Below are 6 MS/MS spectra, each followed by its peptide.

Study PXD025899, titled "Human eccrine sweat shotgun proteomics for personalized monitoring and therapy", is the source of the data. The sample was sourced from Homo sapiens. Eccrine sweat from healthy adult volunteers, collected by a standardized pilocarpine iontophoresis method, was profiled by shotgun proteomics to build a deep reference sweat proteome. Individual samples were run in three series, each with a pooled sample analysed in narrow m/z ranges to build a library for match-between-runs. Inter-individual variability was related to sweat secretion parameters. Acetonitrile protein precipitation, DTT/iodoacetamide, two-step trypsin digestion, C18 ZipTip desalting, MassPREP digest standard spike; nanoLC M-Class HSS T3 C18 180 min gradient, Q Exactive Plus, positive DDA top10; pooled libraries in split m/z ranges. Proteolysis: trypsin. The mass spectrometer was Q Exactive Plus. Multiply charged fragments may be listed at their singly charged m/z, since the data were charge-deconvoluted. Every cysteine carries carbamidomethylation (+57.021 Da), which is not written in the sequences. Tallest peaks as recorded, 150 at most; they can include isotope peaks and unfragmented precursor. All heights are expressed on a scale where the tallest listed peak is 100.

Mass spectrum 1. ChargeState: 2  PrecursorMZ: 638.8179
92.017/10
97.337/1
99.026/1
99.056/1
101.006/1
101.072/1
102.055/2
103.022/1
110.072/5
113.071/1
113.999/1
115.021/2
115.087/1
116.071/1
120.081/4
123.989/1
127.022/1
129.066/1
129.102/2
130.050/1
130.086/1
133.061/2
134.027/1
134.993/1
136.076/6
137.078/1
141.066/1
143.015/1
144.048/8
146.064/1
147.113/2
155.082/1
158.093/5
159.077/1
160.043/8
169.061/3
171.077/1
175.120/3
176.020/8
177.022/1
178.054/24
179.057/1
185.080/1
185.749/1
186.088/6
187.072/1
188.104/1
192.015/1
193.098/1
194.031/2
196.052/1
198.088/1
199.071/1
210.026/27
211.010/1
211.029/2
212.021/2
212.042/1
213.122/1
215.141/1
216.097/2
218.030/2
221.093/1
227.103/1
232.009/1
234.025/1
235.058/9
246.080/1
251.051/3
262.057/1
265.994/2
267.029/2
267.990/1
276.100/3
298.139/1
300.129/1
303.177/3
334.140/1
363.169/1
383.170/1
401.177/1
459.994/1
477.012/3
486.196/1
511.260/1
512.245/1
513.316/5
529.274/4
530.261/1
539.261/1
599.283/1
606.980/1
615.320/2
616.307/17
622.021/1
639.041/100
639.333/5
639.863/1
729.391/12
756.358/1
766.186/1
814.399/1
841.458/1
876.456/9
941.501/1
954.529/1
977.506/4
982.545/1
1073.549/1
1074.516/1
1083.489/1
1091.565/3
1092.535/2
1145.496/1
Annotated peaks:
mz,ion
175.120,y(1) +R
303.177,y(2) +Q
529.274,y(4) +PQ(deam)
616.307,y(5) +S
729.391,y(6) +I
876.456,y(7) +F
977.506,y(8) +T
1091.565,y(9) +N
186.088,b(2) +NA
300.129,b(3) +N
401.177,b(4) +T
511.260,y(4)-H2O
512.245,y(4)-NH3
599.283,y(5)-NH3
1073.549,y(9)-H2O
1074.516,y(9)-NH3
169.061,b(2)-NH3
383.170,b(4)-H2O
158.093,a(2)
363.169,internal NTF
101.072,immonium Q
120.081,immonium F
Best candidate: NANTFISPQ(deam)QR (confidence 90%); else NANTFISPQQ(deam)R (confidence 5%)

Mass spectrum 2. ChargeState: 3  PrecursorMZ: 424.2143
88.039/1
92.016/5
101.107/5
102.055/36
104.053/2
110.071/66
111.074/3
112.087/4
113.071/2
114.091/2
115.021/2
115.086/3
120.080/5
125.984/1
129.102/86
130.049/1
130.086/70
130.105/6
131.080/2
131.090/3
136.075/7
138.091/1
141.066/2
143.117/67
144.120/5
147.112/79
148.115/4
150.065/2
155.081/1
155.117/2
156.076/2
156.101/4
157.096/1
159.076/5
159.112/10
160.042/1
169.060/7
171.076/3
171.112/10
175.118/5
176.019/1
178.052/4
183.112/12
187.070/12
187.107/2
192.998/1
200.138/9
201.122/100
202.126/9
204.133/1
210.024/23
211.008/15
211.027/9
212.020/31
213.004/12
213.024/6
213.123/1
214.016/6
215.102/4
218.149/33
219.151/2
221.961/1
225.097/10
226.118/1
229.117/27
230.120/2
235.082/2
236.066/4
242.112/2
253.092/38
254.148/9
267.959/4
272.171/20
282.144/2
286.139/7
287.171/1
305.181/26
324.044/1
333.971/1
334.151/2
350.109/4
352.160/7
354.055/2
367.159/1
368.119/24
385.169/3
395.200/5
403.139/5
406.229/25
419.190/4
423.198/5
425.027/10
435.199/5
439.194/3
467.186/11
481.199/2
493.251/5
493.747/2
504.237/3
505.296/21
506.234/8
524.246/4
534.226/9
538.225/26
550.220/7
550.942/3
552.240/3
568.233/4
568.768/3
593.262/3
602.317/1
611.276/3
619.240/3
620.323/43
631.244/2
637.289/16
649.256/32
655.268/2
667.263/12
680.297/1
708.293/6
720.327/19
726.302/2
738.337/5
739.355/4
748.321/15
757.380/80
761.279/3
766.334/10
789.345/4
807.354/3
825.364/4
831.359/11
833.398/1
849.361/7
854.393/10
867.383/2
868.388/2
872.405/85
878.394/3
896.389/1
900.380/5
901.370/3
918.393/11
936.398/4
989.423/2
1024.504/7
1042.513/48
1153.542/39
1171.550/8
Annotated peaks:
mz,ion
147.112,y(1) +K
218.149,y(2) +A
305.181,y(3) +S
406.229,y(4) +T
505.296,y(5) +V
620.323,y(6) +D
757.380,y(7) +H
872.405,y(8) +D
493.251,y(9)++ +I
1042.513,y(10) +G
1171.550,y(11) +E
229.117,b(2) +VE
286.139,b(3) +G
766.334,b(7)
129.102,y(1)-H2O
130.086,y(1)-NH3
200.138,y(2)-H2O
287.171,y(3)-H2O
602.317,y(6)-H2O
854.393,y(8)-H2O
1024.504,y(10)-H2O
1153.542,y(11)-H2O
748.321,b(7)-H2O
201.122,a(2)
738.337,a(7)
131.080,internal SA-CO
141.066,internal SA-H2O
143.117,internal GI-CO
159.076,internal SA
169.060,internal EG-H2O
171.112,internal GI
187.070,internal EG
187.107,internal DV-CO
215.102,internal DV
225.097,internal DH-CO
253.092,internal DH
352.160,internal HDV
368.119,internal DHD
423.198,internal GIDH
467.186,internal DHDV
481.199,internal IDHD
88.039,immonium D
101.107,immonium K
102.055,immonium E
110.071,immonium H
111.074,immonium H iso1
130.105,y(1)-H2O iso1
131.090,y(1)-NH3 iso1
144.120,internal GI-CO iso1
148.115,y(1) iso1
202.126,a(2) iso1
219.151,y(2) iso1
230.120,b(2) iso1
Best candidate: VEGIDHDVTSAK (confidence 99%)

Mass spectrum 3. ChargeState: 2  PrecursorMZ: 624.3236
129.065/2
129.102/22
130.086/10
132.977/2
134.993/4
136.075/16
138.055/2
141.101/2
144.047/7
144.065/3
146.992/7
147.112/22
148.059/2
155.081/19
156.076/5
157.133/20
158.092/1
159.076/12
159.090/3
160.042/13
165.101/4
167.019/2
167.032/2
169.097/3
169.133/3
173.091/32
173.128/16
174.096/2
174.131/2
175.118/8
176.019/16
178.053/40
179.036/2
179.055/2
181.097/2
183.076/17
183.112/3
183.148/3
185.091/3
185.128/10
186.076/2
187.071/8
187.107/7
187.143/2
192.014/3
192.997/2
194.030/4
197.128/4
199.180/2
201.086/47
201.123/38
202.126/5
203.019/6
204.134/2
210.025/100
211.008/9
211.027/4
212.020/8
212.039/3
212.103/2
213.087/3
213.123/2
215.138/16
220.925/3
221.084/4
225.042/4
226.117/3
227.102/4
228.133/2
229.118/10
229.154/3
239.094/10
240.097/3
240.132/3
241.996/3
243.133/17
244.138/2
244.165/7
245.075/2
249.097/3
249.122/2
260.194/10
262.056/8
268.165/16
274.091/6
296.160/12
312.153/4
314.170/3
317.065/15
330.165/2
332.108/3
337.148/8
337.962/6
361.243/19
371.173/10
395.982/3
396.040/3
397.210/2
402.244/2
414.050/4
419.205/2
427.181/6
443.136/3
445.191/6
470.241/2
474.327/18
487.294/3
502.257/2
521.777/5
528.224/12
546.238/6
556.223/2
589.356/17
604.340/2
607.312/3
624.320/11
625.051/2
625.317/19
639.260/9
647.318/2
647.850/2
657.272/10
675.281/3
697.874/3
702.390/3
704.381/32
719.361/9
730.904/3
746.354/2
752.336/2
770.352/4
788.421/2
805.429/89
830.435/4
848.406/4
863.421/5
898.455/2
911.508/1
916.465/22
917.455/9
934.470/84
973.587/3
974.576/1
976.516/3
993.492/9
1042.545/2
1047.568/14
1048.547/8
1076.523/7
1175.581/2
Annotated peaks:
mz,ion
147.112,y(1) +K
260.194,y(2) +I
361.243,y(3) +T
474.327,y(4) +L
589.356,y(5) +D
704.381,y(6) +D
805.429,y(7) +T
934.470,y(8) +E
201.086,b(2) +EA
314.170,b(3) +I
129.102,y(1)-H2O
130.086,y(1)-NH3
916.465,y(8)-H2O
183.076,b(2)-H2O
296.160,b(3)-H2O
173.091,a(2)
624.320,precursor++
312.153,internal DLT-H2O
330.165,internal DLT
332.108,internal TDD
445.191,internal TDDL
174.096,a(2) iso1
Best candidate: EAIETDDLTIK (confidence 99%)

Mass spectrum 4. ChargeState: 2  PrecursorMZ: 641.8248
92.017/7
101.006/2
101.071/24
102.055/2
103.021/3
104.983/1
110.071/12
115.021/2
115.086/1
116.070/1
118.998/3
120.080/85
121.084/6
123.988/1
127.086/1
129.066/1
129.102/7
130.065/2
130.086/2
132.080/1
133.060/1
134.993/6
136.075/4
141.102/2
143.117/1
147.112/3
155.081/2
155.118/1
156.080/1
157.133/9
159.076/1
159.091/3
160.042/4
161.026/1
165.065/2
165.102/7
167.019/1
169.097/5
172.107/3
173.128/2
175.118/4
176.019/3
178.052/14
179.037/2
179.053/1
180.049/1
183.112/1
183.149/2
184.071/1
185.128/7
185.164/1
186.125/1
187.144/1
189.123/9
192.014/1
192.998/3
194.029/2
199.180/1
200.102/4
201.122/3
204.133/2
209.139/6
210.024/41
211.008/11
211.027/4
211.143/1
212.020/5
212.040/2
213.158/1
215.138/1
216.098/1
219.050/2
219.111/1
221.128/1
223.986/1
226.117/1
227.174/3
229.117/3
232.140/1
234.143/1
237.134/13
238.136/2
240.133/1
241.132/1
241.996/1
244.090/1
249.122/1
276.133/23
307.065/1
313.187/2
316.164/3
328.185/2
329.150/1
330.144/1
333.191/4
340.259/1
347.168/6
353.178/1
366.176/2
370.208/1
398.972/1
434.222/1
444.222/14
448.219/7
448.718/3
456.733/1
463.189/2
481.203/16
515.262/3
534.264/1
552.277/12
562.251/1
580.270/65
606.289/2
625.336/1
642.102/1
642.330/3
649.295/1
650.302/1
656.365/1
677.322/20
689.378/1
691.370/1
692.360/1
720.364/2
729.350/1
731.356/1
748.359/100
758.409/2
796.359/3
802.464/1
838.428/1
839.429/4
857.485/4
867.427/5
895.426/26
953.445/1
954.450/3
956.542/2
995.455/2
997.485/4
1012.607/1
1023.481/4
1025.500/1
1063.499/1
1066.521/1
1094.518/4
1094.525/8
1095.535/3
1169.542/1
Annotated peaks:
mz,ion
189.123,y(2) +LG
237.134,b(2) +HV
366.176,b(3) +E
481.203,b(4) +D
580.270,b(5) +V
677.322,b(6) +P
748.359,b(7) +A
895.426,b(8) +F
448.219,b(8)++
1023.481,b(9) +Q
1094.525,b(10) +A
370.208,y(4)-H2O
463.189,b(4)-H2O
209.139,a(2)
552.277,a(5)
720.364,a(7)
867.427,a(8)
1066.521,a(10)
141.102,internal PA-CO
157.133,internal AL-CO
169.097,internal PA
172.107,internal QA-CO
185.128,internal AL
200.102,internal QA
201.122,internal VE-CO
219.111,internal AF
229.117,internal VE
276.133,internal FQ
313.187,internal QAL
316.164,internal PAF
347.168,internal AFQ
444.222,internal PAFQ
515.262,internal PAFQA
101.071,immonium Q
102.055,immonium E
110.071,immonium H
120.080,immonium F
121.084,immonium F iso1
238.136,b(2) iso1
448.718,b(8)++ iso1
1095.535,b(10) iso1
Best candidate: HVEDVPAFQALG (confidence 99%)

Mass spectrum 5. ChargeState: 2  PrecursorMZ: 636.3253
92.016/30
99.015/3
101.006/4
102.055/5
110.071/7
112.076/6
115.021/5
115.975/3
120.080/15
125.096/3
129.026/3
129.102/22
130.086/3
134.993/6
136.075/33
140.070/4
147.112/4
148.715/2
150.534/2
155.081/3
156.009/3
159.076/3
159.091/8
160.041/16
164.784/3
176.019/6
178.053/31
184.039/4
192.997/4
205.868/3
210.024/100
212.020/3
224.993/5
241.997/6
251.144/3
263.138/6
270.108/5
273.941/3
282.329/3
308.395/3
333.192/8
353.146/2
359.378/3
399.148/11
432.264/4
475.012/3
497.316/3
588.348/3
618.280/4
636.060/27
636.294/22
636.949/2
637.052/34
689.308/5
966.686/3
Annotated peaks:
mz,ion
147.112,y(1) +K
333.192,y(2) +W
432.264,y(3) +V
588.348,y(5) +GV
155.081,b(2) +PG
270.108,b(3) +D
399.148,b(4) +E
129.102,y(1)-H2O
130.086,y(1)-NH3
102.055,immonium E
159.091,immonium W
Best candidate: PGDEVWGVVWK (confidence 90%)

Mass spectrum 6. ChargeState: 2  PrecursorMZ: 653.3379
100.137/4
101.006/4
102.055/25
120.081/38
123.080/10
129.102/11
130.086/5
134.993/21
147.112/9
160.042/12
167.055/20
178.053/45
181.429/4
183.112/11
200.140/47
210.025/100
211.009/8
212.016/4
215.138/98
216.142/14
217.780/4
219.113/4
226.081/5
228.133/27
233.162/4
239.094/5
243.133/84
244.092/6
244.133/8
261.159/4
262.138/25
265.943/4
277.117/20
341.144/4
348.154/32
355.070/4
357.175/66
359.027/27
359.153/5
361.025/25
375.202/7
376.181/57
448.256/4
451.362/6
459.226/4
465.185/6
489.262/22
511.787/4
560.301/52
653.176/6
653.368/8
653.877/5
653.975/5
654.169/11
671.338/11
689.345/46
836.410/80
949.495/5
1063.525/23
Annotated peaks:
mz,ion
147.112,y(1) +K
262.138,y(2) +N(deam)
376.181,y(3) +N
489.262,y(4) +L
560.301,y(5) +A
689.345,y(6) +E
836.410,y(7) +F
949.495,y(8) +L
243.133,b(2) +LE
357.175,b(3) +N
129.102,y(1)-H2O
130.086,y(1)-NH3
359.153,y(3)-NH3
671.338,y(6)-H2O
215.138,a(2)
200.140,internal NL-CO
226.081,internal EN-H2O
228.133,internal NL
233.162,internal LF-CO
244.092,internal EN
261.159,internal LF
277.117,internal FE
348.154,internal FEA
375.202,internal NLF
102.055,immonium E
120.081,immonium F
216.142,a(2) iso1
Best candidate: LENLFEALNN(deam)K (confidence 90%); else LENLFEALN(deam)NK (confidence 5%)